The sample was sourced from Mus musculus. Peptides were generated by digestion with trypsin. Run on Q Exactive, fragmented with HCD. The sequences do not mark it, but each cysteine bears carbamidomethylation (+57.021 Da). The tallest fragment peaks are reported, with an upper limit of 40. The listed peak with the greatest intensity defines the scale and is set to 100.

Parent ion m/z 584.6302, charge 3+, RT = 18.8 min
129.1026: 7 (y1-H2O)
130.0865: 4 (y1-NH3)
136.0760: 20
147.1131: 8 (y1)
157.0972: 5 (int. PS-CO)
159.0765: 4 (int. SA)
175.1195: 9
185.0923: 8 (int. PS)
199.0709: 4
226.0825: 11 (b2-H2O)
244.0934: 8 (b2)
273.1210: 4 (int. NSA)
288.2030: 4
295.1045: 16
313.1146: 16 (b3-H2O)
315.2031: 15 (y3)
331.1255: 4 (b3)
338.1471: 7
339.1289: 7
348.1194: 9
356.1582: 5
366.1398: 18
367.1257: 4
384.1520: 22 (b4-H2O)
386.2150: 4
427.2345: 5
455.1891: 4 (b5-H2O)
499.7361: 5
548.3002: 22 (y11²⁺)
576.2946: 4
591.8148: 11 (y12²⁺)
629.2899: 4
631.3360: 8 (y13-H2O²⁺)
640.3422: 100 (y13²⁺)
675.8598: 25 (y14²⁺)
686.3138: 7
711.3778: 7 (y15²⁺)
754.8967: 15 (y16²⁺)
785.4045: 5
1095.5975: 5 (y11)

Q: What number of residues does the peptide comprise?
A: It has 18 residues.

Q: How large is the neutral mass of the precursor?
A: Applying (m/z − 1.00728) × 3 yields 1750.869 Da.

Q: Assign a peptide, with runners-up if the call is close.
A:
1. ENSAAPSPGRPQSASPAK | firm, 99%

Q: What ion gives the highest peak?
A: The signal at m/z 640.3422 corresponds to y13²⁺, namely the last 13 residues (PSPGRPQSASPAK), charge 2+.

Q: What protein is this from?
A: Paralemmin-1 (Palm, Q9Z0P4), residues 110 to 127.